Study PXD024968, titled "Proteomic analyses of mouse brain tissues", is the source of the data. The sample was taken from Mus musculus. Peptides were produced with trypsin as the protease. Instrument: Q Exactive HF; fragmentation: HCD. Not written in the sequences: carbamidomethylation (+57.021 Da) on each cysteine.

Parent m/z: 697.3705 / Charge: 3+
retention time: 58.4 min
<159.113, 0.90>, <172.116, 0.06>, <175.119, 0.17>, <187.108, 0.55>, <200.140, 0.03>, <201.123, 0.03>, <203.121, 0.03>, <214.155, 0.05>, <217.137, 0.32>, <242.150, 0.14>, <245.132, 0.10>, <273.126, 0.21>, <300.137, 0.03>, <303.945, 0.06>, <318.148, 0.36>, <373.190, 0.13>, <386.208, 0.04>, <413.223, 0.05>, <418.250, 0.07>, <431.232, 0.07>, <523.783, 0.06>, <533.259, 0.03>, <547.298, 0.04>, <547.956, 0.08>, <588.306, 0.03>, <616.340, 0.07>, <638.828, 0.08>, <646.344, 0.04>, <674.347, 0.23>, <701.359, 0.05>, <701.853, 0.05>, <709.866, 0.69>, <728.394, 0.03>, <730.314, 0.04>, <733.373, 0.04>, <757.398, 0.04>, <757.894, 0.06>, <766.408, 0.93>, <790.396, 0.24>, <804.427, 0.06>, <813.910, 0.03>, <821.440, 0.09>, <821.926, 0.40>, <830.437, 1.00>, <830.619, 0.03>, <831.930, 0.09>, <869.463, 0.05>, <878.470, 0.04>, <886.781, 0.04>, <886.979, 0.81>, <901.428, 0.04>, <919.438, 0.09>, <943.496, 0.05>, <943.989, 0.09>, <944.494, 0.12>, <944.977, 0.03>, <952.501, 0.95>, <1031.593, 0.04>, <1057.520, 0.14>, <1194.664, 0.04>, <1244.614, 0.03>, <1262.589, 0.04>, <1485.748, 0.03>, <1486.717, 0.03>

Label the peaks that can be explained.
159.113 [a2] | 175.119 [y1] | 187.108 [b2] | 214.155 [int. LQ-CO] | 217.137 [int. ML-CO] | 242.150 [int. LQ] | 245.132 [int. ML] | 300.137 [b3-H2O] | 318.148 [b3] | 373.190 [int. MLQ] | 413.223 [b4-H2O] | 418.250 [y3] | 431.232 [b4] | 523.783 [y8++] | 547.298 [y4] | 588.306 [y9++] | 638.828 [y10++] | 674.347 [y11++] | 701.359 [y12-NH3++] | 709.866 [y12++] | 757.398 [y13-H2O++] | 757.894 [y13-NH3++] | 766.408 [y13++] | 804.427 [y6] | 821.926 [y14-NH3++] | 830.437 [y14++] | 878.470 [y15-NH3++] | 886.979 [y15++] | 943.496 [y16-H2O++] | 943.989 [y16-NH3++] | 944.494 [y16-NH3++ M+1] | 952.501 [y16++]

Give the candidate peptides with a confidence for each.
SVMLQIAATELEKEESRR
How sure: 0.99
Further peaks fit a co-eluting peptide: TKLEQQVDDLEGSLEQEK (3+), giving 533.259 [y4] | 646.344 [y5] | 728.394 [b6] | 733.373 [y6] | 790.396 [y7] | 919.438 [y8] | 1057.520 [b9]